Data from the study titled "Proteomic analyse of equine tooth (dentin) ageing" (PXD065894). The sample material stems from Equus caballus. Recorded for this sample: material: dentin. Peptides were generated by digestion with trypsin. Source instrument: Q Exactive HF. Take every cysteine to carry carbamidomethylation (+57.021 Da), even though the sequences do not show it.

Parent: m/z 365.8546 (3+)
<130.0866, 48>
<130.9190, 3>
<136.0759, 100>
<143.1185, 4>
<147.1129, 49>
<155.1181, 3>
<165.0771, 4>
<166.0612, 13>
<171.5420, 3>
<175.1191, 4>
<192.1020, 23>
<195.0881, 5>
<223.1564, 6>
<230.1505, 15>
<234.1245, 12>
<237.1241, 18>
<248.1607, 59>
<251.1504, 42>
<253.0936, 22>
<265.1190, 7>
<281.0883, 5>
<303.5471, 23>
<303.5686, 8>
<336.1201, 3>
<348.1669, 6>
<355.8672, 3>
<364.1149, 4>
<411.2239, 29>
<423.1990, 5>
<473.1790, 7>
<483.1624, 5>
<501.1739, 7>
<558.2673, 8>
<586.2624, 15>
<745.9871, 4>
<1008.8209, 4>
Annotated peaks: 130.0866 y1-NH3, 136.0759 imm Y, 147.1129 y1, 223.1564 a2, 230.1505 y2-H2O, 237.1241 YT-CO internal, 248.1607 y2, 251.1504 b2, 253.0936 HN[+0.9840] internal, 265.1190 YT internal, 336.1201 N[+0.9840]YG internal, 348.1669 b3-H2O, 411.2239 y3, 473.1790 HN[+0.9840]YG internal, 558.2673 a5, 586.2624 b5
Top candidate: LHN[+0.9840]YGVYTK
Match confidence: strong
Not ruled out: none
PTMs: deamidation on N3 | Formula: C51H74N12O15 | Calculated monoisotopic mass: 1094.5397 Da | Organism: Equus caballus | Stretches of unproven order: L1-H2, N3-G5